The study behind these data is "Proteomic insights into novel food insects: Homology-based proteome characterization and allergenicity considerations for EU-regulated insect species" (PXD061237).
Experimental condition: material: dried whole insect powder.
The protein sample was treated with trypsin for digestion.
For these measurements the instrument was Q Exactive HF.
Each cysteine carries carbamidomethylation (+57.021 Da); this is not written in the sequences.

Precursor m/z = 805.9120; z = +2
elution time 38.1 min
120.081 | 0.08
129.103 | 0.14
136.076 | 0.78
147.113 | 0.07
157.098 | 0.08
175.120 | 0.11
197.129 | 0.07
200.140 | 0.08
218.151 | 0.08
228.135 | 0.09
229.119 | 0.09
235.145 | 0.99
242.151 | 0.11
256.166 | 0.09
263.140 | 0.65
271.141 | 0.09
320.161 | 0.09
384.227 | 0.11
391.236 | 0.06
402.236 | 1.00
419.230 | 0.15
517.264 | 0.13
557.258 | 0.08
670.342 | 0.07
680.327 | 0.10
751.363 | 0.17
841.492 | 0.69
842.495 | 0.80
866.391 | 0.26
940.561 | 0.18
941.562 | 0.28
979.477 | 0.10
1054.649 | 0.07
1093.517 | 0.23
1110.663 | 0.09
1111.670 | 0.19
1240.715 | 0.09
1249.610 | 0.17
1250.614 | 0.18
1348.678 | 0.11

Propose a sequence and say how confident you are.
1. YVVGVNLDAYDPSAK [99%]

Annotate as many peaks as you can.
{"129.103": "y1-H2O", "136.076": "Y immonium", "147.113": "y1", "157.098": "internal VG", "200.140": "y2-H2O", "218.151": "y2", "228.135": "internal NL", "229.119": "internal LD", "235.145": "a2", "256.166": "internal VVG", "263.140": "b2", "271.141": "internal GVN", "384.227": "y4-H2O", "391.236": "a4", "402.236": "y4", "419.230": "b4", "517.264": "y5", "680.327": "y6", "751.363": "y7", "866.391": "y8", "979.477": "y9", "1093.517": "y10", "1249.610": "y12", "1250.614": "y12 isotope", "1348.678": "y13"}

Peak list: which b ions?
b2 and b4.

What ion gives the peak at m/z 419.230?
Ion: b4. m/z: 419.230. Corresponds to the first 4 residues (YVVG), charge 1+.

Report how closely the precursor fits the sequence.
Calculated m/z 805.9067 implies an error of +6.6 ppm.